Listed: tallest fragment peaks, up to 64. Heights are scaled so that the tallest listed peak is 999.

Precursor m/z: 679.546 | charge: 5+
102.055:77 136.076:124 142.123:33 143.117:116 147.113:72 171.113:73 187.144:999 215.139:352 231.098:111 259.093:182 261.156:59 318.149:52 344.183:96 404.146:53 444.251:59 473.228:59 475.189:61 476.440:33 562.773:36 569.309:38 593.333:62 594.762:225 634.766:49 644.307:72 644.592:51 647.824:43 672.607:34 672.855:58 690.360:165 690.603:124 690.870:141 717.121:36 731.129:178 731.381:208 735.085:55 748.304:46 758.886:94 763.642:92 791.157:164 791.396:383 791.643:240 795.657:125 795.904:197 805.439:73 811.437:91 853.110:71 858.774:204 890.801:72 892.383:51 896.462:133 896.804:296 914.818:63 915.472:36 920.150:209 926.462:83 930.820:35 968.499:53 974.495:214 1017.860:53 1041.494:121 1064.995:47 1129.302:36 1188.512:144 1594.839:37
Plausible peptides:
1. TIEEYAIC[+57.0215]PDLRIDLSRLGRQEFDLENK (90%)
PTMs: carbamidomethylation on C8
Matched intensity: 39%
Species: Homo sapiens
Order not shown by the fragments: T1-I2, P9-E26
What each peak is: 147.113 [y1], 261.156 [y2], 805.439 [y20 3+], 858.774 [y21 3+], 896.462 [y22 3+], 920.150 [y23 3+], 974.495 [y24 3+], 215.139 [b2], 344.183 [b3], 473.228 [b4], 187.144 [a2], 102.055 [Imm-E], 136.076 [Imm-Y], 896.804 [y22 3+ M+1]

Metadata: The sample under study is from Homo sapiens. The digesting enzyme was trypsin. Spectra were acquired by HCD fragmentation.